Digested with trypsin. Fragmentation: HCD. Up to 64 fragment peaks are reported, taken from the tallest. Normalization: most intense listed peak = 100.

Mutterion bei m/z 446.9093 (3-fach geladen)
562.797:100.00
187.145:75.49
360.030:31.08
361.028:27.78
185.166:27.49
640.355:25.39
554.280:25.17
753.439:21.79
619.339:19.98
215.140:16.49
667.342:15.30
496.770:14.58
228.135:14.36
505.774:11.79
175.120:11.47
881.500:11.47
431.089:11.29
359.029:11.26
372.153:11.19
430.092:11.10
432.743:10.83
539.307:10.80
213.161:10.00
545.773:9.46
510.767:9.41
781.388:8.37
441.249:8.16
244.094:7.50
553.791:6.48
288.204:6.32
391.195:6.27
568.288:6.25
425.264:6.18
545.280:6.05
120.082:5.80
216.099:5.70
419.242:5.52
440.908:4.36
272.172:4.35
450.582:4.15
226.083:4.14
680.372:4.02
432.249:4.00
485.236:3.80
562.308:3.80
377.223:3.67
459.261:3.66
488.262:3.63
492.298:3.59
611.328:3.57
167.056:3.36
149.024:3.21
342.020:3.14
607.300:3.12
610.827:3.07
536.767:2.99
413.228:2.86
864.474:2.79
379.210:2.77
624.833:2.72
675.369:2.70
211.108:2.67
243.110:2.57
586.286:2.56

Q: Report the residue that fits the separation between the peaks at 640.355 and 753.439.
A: Gap: 113.084 | Match: leucine or isoleucine (L/I) | Residue mass: 113.084

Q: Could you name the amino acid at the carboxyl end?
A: Arginine (R).

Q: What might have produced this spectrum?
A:
#1 TLNQ(deam)QLTNHIR, 90%
#2 TLN(deam)QQLTNHIR, 10%
These differ only in where the modification sits.

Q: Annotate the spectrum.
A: 175.120: y1, 187.145: a2, 215.140: b2, 216.099: internal-TN, 228.135: internal-LN, 244.094: internal-NQ(deam), 288.204: y2, 372.153: internal-NQ(deam)Q, 377.223: y6(2+), 413.228: y10(3+), 425.264: y3, 432.249: y7-18(2+), 432.743: y7-17(2+), 440.908: precursor-18(3+), 441.249: y7(2+), 485.236: internal-LNQ(deam)Q, 496.770: y8-18(2+), 505.774: y8(2+), 539.307: y4, 553.791: y9-18(2+), 554.280: y9-17(2+), 562.797: y9(2+), 586.286: b5, 610.827: y10-17(2+), 611.328: y10-17(2+) M+1, 619.339: y10(2+), 640.355: y5, 753.439: y6, 864.474: y7-17, 881.500: y7